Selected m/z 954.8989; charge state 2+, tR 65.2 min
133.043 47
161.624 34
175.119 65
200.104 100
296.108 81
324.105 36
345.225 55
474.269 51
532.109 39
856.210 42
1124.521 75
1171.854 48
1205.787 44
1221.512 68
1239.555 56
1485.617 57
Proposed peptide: AQC[Carbamidomethyl]YM[Oxidation]DTEQYEEAVR, very likely
Elemental formula: C78H117N21O31S2
Theoretical neutral mass: 1907.7666 Da
Mass error: +8.7 ppm
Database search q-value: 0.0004
Source protein: DnaJ homolog subfamily C member 7 (DNAJC7, Q99615)
Residues: 335-349
Observed mass: 1907.783 Da
Residues the ladder does not order: A1-Q2, C3-M5, T7-E11, A13-V14
Fragment annotation:
133.043 47 C(cam) immonium
161.624 34 n/a
175.119 65 y1
200.104 100 b2
296.108 81 int(C[Carbamidomethyl]Y-CO)
324.105 36 int(C[Carbamidomethyl]Y)
345.225 55 y3
474.269 51 y4
532.109 39 n/a
856.210 42 n/a
1124.521 75 y9
1171.854 48 n/a
1205.787 44 n/a
1221.512 68 n/a
1239.555 56 y10
1485.617 57 n/a

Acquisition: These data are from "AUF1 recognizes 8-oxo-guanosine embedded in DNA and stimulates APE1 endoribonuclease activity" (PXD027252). organism=Homo sapiens. Protein cleavage by trypsin. Spectra were recorded on Q Exactive using HCD fragmentation.